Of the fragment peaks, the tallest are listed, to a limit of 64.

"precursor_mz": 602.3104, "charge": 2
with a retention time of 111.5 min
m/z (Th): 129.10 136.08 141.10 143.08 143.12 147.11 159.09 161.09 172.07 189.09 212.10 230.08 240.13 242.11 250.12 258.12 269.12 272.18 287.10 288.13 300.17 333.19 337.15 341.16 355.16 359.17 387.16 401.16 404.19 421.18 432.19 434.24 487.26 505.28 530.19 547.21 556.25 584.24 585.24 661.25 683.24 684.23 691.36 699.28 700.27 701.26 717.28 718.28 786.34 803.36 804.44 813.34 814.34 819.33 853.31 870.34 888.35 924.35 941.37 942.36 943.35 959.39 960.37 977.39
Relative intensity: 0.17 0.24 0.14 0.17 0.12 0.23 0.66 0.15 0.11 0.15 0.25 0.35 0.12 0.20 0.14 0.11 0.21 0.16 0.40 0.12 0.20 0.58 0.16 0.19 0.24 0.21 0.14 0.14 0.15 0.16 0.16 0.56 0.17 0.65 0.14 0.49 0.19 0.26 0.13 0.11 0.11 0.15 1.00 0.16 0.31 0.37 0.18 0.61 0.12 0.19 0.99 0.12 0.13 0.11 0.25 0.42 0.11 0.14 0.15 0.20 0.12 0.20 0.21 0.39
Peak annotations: 129.10 y1-H2O, 147.11 y1, 159.09 imm. W, 230.08 b2, 287.10 b3, 333.19 y2, 341.16 WAT-H2O internal, 359.17 WAT internal, 434.24 y3, 487.26 y4-H2O, 505.28 y4, 691.36 y5, 804.44 y6
First choice: DNGIIWATWK
Certainty: 0.99
Also possible: none
Molecular formula: C57H82N14O15
Calculated mass: 1202.6084 Da
Precursor error: -1.8 ppm
Matched intensity: 39%
Species: Homo sapiens
Measured neutral mass: 1202.606 Da

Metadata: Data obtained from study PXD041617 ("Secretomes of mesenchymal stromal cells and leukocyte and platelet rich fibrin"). Sample source (organism): Homo sapiens. Experimental condition: material: L-PRF conditioned medium; extract: conditioned medium, 3 kDa ultrafiltration. Digest: trypsin. Setup: LTQ Orbitrap Elite, HCD.